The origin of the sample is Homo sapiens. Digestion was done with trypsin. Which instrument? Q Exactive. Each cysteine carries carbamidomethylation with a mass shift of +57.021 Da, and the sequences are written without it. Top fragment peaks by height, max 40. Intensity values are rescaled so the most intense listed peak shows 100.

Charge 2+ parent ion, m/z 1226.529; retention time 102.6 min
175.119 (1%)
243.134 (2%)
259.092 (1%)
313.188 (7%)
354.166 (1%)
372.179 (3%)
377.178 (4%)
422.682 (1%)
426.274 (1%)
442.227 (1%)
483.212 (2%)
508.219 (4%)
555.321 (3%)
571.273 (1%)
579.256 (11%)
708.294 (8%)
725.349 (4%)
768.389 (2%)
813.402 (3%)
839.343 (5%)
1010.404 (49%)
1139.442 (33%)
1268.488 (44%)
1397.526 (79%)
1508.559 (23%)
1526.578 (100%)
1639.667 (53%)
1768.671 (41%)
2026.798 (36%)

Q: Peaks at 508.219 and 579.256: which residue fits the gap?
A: Gap of 71.037 observed, consistent with residue mass 71.037 for alanine (A).

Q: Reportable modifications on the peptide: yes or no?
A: Yes. Reportable: deamidation on Q12.

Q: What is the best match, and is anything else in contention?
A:
#1 IAQLEEELEEEQ(deam)GNMEAMSDR, 98%

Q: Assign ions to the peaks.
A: y1+ at 175.12, LE internal at 243.13, EE internal at 259.09, b3+ at 313.19, LEE-H2O internal at 354.17, LEE internal at 372.18, y3+ at 377.18, b4+ at 426.27, AQLE internal at 442.23, y4+ at 508.22, b5+ at 555.32, y5+ at 579.26, y6+ at 708.29, b7+ at 813.40, y7+ at 839.34, y9+ at 1010.40, y10+ at 1139.44, y11+ at 1268.49, y12+ at 1397.53, y13-H2O+ at 1508.56, y13+ at 1526.58, y14+ at 1639.67, y15+ at 1768.67, y17+ at 2026.80